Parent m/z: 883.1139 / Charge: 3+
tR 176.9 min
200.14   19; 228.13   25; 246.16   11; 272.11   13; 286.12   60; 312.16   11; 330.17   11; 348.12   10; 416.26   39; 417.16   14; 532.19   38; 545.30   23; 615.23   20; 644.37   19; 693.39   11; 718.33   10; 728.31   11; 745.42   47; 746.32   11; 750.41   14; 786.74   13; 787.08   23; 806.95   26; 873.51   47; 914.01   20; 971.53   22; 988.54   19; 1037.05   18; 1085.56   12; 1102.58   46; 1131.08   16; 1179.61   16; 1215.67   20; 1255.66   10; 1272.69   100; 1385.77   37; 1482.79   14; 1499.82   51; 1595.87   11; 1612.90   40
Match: ASMPGMMDTILNLGLNDKTVEGLAR - confident, 99%
Mods: none | Chemical formula: C111H191N31O37S3 | Monoisotopic mass: 2646.3179 Da | Error: +0.7 ppm | Matched intensity: 95% | Bonds covered: 18 of 24 | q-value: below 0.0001 | From protein: Pyruvate, phosphate dikinase (ppd, Q8KBV0) | Species: Chlorobaculum tepidum | Order not shown by the fragments: A1-M3, G5-M6, T9-I10, G22-L23, A24-R25
Matched peaks: internal LN-CO = 200.14, internal LN = 228.13, y2 = 246.16, b3-H2O = 272.11, internal MPG = 286.12, internal DTI-H2O = 312.16, internal DTI = 330.17, internal MDT = 348.12, y4 = 416.26, internal MPGM = 417.16, internal PGMMD = 532.19, y5 = 545.30, y6 = 644.37, y13²⁺ = 693.39, y7 = 745.42, y14²⁺ = 750.41, y22³⁺ = 786.74, y22³⁺ isotope = 787.08, y15²⁺ = 806.95, y8 = 873.51, y17²⁺ = 914.01, y18²⁺ = 971.53, y9 = 988.54, y19²⁺ = 1037.05, y10-NH3 = 1085.56, y10 = 1102.58, y21²⁺ = 1131.08, y22²⁺ = 1179.61, y11 = 1215.67, y12-NH3 = 1255.66, y12 = 1272.69, y13 = 1385.77, y14-NH3 = 1482.79, y14 = 1499.82, y15-NH3 = 1595.87, y15 = 1612.90

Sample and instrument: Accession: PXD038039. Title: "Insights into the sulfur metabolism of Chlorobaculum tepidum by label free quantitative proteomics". Sample: Chlorobaculum tepidum TLS. The sample: material: whole cell lysate; time: 20 hours post incubation. Enzymatic digestion was performed using trypsin. Frag. method: HCD.